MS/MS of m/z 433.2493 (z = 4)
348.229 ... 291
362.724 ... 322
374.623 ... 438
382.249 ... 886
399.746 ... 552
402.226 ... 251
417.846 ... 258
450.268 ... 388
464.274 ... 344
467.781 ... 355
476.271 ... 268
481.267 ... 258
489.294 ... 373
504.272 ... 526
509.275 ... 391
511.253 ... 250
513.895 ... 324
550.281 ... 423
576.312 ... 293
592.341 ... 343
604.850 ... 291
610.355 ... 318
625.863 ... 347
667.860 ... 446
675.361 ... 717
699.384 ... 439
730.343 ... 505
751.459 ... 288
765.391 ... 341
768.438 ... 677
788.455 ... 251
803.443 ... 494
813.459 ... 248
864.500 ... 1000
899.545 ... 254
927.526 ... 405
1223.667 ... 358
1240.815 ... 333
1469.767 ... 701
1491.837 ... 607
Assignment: RPKLDLGFKEGQTIK - good
PTMs: none; Molecular formula: C78H132N22O22; Monoisotopic mass: 1728.9887 Da; Mass error: -11.9 ppm; Bonds covered: 6 of 14; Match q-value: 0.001; Measured neutral mass: 1728.968 Da; Stretches of unproven order: R1-K3, L4-D5, G7-F8, E10-G11, Q12-K15
Peaks accounted for: y4 489.294; y6 675.361; y7 803.443; y7++ 402.226; y9++ 504.272; b3 382.249; b5 610.355; b8 927.526; b8++ 464.274; b5-H2O 592.341; b11-H2O 1223.667

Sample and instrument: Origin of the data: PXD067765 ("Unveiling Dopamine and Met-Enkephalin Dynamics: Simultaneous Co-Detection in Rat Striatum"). The biological source of the sample is Rattus norvegicus. Experimental condition: material: striatal slice releasate; extract: C18 microbead capture. These peptides were analyzed without prior protease digestion. Spectra were acquired on timsTOF Pro 2.